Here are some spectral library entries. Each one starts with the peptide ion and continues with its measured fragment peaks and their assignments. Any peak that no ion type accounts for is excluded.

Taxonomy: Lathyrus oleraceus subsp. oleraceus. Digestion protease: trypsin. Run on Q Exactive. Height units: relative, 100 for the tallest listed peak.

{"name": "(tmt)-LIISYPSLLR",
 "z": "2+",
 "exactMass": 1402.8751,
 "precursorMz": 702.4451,
 "peaks": [[112.087, 3, "imm. R-17"], [136.076, 18, "imm. Y"], [175.119, 35, "y1"], [230.170, 100, "cleaved tag"], [280.165, 9, "int PSL-18"], [288.203, 3, "y2"], [298.176, 10, "int PSL"], [314.207, 4, "int IIS"], [315.259, 34, "a1"], [343.254, 57, "b1"], [411.259, 5, "int PSLL"], [428.344, 9, "a2"], [456.338, 36, "b2"], [568.345, 13, "y5-17"], [569.422, 19, "b3"], [585.372, 9, "y5"], [638.444, 12, "b4-18"], [656.454, 29, "b4"], [731.410, 4, "y6-17"], [748.434, 5, "y6"], [791.525, 5, "a5"], [801.508, 14, "b5-18"], [819.518, 16, "b5"], [835.467, 14, "y7"], [948.550, 19, "y8"], [985.594, 5, "b7-18"], [1003.601, 10, "b7"], [1043.625, 3, "y9-18"], [1061.634, 25, "y9"], [1403.882, 36, "p"]]}
Conf.: 99%

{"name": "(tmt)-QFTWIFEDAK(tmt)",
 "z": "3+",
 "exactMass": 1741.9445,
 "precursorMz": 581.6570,
 "peaks": [[120.081, 82, "imm. F"], [159.092, 38, "imm. W"], [230.170, 45, "cleaved tag"], [249.123, 14, "int FT"], [277.118, 7, "int FE"], [330.234, 13, "a1"], [358.228, 45, "b1"], [359.250, 1, "y1-17"], [376.275, 43, "y1"], [392.145, 3, "int FED"], [447.313, 64, "y2"], [477.302, 11, "a2"], [505.297, 47, "b2"], [544.330, 2, "y3-18"], [562.344, 39, "y3"], [578.350, 17, "a3"], [588.334, 35, "b3-18"], [606.345, 100, "b3"], [673.370, 9, "y4-18"], [691.382, 25, "y4"], [764.429, 35, "a4"], [774.413, 23, "b4-18"], [792.423, 51, "b4"], [838.451, 20, "y5"], [877.512, 5, "a5"], [905.506, 14, "b5"]]}
Conf.: 99%

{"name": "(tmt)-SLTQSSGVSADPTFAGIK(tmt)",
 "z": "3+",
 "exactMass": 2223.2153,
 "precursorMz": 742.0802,
 "peaks": [[120.081, 16, "imm. F"], [159.077, 8, "int SA"], [171.113, 12, "int GI"], [181.097, 22, "int PT-18"], [199.108, 14, "int PT"], [230.170, 100, "cleaved tag"], [274.103, 10, "int SAD"], [317.202, 15, "b1"], [376.276, 65, "y1"], [402.291, 6, "a2"], [430.286, 25, "b2"], [489.360, 19, "y2"], [513.324, 16, "b3-18"], [531.334, 31, "b3"], [546.381, 71, "y3"], [617.419, 48, "y4"], [631.399, 7, "a4"], [641.382, 14, "b4-18"], [659.392, 35, "b4"], [718.432, 10, "a5"], [728.415, 14, "b5-18"], [746.424, 23, "b5"], [764.487, 24, "y5"], [805.461, 7, "a6"], [815.447, 9, "b6-18"], [833.457, 19, "b6"], [865.535, 10, "y6"], [872.467, 26, "b7-18"], [890.478, 67, "b7"], [961.550, 9, "a8"], [962.589, 29, "y7"], [989.547, 16, "b8"], [1058.575, 6, "b9-18"], [1076.579, 6, "b9"], [1244.632, 5, "b11-18"], [1262.643, 24, "b11"]]}
Conf.: 99%

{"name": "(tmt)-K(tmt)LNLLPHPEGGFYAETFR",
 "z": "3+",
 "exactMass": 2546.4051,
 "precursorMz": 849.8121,
 "peaks": [[110.072, 9, "imm. H"], [120.081, 8, "imm. F"], [136.076, 4, "imm. Y"], [158.092, 3, "y1-17"], [175.119, 11, "y1"], [199.108, 6, "int PE-28"], [207.124, 9, "int PH-28"], [227.103, 4, "int PE"], [230.170, 28, "cleaved tag"], [235.119, 15, "int PH"], [284.125, 2, "int PEG"], [305.160, 2, "y2-17"], [322.187, 2, "y2"], [341.146, 2, "int PEGG"], [350.760, 4, "b2^2"], [423.234, 6, "y3"], [488.216, 3, "int PEGGF"], [559.434, 3, "a1"], [569.393, 2, "b6^2"], [587.427, 10, "b1"], [786.377, 3, "y6"], [786.558, 14, "a3"], [814.555, 100, "b3"], [899.644, 62, "a4"], [927.640, 64, "b4"], [1012.730, 20, "a5"], [1040.722, 59, "b5"], [1047.489, 18, "y9"], [1176.534, 11, "y10"], [1273.585, 43, "y11"], [1274.839, 6, "b7"], [1410.653, 2, "y12"]]}
Conf.: 99%